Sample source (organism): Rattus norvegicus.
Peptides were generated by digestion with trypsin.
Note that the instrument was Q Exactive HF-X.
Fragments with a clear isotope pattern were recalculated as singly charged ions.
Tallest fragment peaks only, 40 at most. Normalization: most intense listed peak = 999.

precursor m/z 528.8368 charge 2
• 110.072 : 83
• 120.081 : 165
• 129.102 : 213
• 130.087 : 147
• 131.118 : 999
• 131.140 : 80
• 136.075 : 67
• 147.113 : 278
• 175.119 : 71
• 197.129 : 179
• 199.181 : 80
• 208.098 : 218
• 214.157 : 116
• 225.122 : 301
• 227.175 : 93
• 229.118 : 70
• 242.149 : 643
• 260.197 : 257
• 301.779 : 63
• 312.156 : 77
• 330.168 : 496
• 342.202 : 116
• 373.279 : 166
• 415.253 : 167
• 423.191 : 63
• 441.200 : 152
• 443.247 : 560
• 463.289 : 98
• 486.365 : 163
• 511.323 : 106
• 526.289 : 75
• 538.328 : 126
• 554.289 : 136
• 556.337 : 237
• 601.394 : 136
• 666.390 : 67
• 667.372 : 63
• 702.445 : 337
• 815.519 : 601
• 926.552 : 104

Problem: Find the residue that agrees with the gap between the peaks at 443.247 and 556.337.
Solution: Subtraction gives 113.090, which matches the residue mass of leucine or isoleucine (L/I) (113.084).

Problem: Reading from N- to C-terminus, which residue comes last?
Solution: Lysine, K.

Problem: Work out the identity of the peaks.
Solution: 147.113 (y1); 260.197 (y2); 373.279 (y3); 330.168 (b3); 443.247 (b4); 556.337 (b5); 129.102 (y1-H2O); 130.087 (y1-NH3); 312.156 (b3-H2O); 538.328 (b5-H2O); 666.390 (b6-H2O); 667.372 (b6-NH3); 415.253 (a4)

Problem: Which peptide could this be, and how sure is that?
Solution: VTELIQILK - highly likely, 90%
Likely interfering peptide: LQLTDLLIK, charge 2, m/z 528.84; its peaks: 242.149 (b2); 486.365 (y4); 601.394 (y5); 702.445 (y6); 815.519 (y7)